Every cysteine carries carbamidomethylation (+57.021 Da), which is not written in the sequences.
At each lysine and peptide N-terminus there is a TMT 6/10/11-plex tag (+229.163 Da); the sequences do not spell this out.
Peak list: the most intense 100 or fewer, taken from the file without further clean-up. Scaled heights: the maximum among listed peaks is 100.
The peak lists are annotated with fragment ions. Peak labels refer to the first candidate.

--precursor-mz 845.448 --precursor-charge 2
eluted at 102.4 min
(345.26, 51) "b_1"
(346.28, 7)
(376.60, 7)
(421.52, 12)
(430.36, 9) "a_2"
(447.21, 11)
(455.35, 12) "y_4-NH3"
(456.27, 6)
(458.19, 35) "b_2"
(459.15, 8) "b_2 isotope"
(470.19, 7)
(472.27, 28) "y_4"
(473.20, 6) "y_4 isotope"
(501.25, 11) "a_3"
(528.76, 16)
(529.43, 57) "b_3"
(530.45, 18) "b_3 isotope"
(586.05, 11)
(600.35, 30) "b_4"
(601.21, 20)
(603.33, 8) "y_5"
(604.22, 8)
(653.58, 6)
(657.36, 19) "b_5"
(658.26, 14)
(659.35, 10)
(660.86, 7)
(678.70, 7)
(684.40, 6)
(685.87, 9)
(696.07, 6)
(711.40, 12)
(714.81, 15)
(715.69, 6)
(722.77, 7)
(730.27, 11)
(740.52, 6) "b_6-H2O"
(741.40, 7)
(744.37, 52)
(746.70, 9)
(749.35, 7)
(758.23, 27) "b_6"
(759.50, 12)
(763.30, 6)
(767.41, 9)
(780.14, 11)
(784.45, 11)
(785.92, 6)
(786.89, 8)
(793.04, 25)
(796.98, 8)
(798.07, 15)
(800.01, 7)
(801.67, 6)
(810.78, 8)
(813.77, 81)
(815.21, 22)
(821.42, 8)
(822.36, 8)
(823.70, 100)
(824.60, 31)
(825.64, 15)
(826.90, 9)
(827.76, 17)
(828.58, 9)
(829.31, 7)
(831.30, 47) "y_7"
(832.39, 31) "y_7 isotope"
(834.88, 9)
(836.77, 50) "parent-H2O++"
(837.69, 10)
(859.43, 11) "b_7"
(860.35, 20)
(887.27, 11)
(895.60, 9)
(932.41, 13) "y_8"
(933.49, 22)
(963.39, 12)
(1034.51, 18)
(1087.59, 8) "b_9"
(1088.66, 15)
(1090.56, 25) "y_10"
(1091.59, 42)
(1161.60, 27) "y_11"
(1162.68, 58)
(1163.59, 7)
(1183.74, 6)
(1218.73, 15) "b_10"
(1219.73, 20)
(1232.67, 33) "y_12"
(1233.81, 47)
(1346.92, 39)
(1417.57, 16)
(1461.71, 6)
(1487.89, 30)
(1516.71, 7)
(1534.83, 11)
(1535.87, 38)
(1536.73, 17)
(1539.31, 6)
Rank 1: DLAAGTTPMMPTVR - 99%
Modifications: only the fixed ones; Molecular formula: C69[13C]4H125N18[15N]O22S2; Calculated mass: 1688.8793 Da; Backbone bonds with an ion: 9 of 13; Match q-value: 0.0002; Organism: Paratrimastix pyriformis; Precursor neutral mass: 1688.881 Da

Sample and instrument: Sample origin: Paratrimastix pyriformis. Recorded for this sample: material: cells; tmt channels: differential centrifugation subcellular fractions (LOPIT). Protein cleavage by trypsin. Precursors were fragmented using CID; instrument: Orbitrap Fusion. Fragment masses are of low resolution, good to about 0.5 m/z.